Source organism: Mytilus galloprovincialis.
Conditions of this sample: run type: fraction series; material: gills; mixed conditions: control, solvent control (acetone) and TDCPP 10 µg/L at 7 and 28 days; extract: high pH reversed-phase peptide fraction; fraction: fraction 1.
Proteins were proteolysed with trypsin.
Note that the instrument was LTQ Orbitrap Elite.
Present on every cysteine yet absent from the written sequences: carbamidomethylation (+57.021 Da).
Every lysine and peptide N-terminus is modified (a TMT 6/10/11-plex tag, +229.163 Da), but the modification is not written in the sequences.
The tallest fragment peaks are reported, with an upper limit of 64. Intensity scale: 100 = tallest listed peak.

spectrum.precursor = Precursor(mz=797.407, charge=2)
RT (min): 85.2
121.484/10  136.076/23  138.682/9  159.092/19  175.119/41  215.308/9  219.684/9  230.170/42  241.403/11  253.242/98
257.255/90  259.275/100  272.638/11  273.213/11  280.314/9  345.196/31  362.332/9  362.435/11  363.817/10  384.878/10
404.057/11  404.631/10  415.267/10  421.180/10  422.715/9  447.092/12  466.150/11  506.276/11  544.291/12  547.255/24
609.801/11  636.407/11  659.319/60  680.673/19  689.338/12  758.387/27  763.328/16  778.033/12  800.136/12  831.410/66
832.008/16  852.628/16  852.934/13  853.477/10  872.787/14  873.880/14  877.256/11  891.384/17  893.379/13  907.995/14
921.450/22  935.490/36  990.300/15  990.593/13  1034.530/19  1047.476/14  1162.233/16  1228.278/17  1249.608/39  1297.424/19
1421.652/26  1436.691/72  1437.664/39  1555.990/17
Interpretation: DAQDVYLEQQR, probability 0.99
Modifications: only the fixed ones
Chemical formula: C65[13C]4H109N18[15N]O24
Theoretical neutral mass: 1592.7997 Da
Matched intensity: 25%
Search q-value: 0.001
Protein's organism: Mytilus galloprovincialis
Precursor neutral mass: 1592.799 Da
Peak assignments: 175.12 = y1, 935.49 = y7, 1249.61 = y10, 345.20 = b1, 544.29 = b3, 659.32 = b4, 758.39 = b5, 921.45 = b6, 1034.53 = b7, 136.08 = imm Y, 230.17 = whole tag